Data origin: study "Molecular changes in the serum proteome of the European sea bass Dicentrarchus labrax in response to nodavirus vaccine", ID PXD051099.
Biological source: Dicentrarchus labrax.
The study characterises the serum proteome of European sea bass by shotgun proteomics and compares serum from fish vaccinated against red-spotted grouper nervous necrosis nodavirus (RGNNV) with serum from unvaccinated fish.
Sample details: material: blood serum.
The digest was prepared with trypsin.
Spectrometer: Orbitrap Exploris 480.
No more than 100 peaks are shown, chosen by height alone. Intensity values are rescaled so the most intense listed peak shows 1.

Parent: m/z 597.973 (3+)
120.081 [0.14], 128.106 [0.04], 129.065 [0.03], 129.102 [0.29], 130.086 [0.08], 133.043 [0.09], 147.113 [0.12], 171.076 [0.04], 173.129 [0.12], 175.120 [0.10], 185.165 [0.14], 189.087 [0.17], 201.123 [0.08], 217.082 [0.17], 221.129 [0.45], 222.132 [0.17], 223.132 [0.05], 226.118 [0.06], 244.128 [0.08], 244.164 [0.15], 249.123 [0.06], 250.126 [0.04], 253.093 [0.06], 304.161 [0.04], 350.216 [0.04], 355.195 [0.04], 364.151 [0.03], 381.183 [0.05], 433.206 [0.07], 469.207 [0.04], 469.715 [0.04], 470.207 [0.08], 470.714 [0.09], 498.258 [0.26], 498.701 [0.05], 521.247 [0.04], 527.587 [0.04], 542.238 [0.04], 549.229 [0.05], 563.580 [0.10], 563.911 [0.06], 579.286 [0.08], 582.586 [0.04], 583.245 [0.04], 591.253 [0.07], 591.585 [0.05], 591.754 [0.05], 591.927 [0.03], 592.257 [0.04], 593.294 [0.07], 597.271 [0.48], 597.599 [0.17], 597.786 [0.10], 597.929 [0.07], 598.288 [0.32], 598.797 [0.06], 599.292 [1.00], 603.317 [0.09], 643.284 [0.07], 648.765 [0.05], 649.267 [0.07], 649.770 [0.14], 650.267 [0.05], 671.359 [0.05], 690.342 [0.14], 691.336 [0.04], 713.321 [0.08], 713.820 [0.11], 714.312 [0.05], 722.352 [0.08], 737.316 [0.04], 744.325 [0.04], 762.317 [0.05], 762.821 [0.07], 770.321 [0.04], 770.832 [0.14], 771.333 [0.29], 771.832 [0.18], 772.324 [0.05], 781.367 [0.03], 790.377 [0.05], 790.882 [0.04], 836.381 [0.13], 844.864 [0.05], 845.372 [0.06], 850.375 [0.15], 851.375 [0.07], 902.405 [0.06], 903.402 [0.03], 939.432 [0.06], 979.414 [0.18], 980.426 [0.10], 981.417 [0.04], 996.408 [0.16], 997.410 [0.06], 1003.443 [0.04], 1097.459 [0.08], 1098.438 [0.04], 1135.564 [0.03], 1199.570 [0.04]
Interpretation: IVHDKPVTGTTTM[Oxidation]YGR - strong, 90%
Monoisotopic mass: 1790.8985 Da
Intensity explained: 12%
Bond coverage: 10 of 15
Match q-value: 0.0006
Residues the ladder does not order: I1-V2, D4-K5, P6-V7, M13-G15
Explained peaks: y1 at 175.12; a2 at 185.17; b3 at 350.22; y6-17(2+) at 364.15; y4 at 542.24; y5-64 at 579.29; y5 at 643.28; b13-18(2+) at 690.34; y13-17(2+) at 713.32; y13-17(2+) M+1 at 713.82; y6 at 744.33; y14-18(2+) at 781.37; y14(2+) at 790.38; y14(2+) M+1 at 790.88; y7 at 845.37; y8 at 902.41; y8 M+1 at 903.40; y9 at 1003.44; y11-64 at 1135.56; y11 at 1199.57